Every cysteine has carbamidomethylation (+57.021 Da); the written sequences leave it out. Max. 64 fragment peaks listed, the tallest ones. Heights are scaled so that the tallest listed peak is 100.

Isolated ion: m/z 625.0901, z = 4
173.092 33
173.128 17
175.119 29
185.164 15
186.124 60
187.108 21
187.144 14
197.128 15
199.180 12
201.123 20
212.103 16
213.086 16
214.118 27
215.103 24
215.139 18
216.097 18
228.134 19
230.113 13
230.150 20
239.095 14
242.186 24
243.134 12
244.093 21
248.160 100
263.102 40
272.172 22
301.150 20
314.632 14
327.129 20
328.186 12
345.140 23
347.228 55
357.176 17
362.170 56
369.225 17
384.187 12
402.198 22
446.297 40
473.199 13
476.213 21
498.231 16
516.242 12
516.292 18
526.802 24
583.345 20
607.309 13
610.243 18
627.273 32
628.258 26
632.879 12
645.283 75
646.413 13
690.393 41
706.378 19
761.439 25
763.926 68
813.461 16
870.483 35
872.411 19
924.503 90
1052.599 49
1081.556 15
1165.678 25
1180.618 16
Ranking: {"TAQTNELNVFDVLKYDTVVVTK": 0.99}
Calculated mass: 2496.3112 Da
Precursor error: +8.0 ppm
Explained intensity: 84%
Source protein: Large ribosomal subunit protein uL4 (rplD, C7GD04)
Location: 174-195
Order not fixed by the main ion series: T1-A2, T17-V18, T21-K22
Fragment matches: 173.092: b(2) | 173.128: TV-CO internal | 186.124: NV-CO internal | 187.108: DV-CO internal | 201.123: TV internal | 212.103: QT-H2O internal | 214.118: NV internal | 215.103: DV internal | 215.139: y(4)-NH3^2 | 216.097: TN internal | 228.134: LN internal | 230.113: QT internal | 230.150: y(2)-H2O | 242.186: LK internal | 243.134: EL internal | 244.093: NE internal | 248.160: y(2) | 263.102: FD internal | 301.150: b(3) | 327.129: TNE-H2O internal | 328.186: DVL internal | 345.140: TNE internal | 347.228: y(3) | 357.176: NEL internal | 362.170: VFD internal | 384.187: b(4)-H2O | 402.198: b(4) | 446.297: y(4) | 473.199: QTNE internal | 476.213: NVFD internal | 498.231: b(5)-H2O | 516.242: b(5) | 526.802: y(9)^2 | 583.345: y(10)^2 | 627.273: b(6)-H2O | 628.258: b(6)-NH3 | 632.879: y(11)^2 | 645.283: b(6) | 646.413: y(6) | 690.393: y(12)^2 | 761.439: y(7) | 763.926: y(13)^2 | 813.461: y(14)^2 | 870.483: y(15)^2 | 872.411: b(8) | 924.503: y(8) | 1052.599: y(9) | 1165.678: y(10)

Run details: The biological source of the sample is Roseburia intestinalis L1-82. Mid-exponential cultures; bead-beating lysis, TCA precipitation, SDS-PAGE cut into five slices, in-gel tryptic digestion, C18 ZipTip desalting; nanoLC-MS/MS on Q Exactive; MaxQuant label-free quantification. The sample: strain: L1-82; genome: PRJNA30005; medium: YCFA with 0.5% glucose; time: mid-exponential phase. Digestion of the proteins employed trypsin. The instrument was Q Exactive, and the fragmentation method was HCD.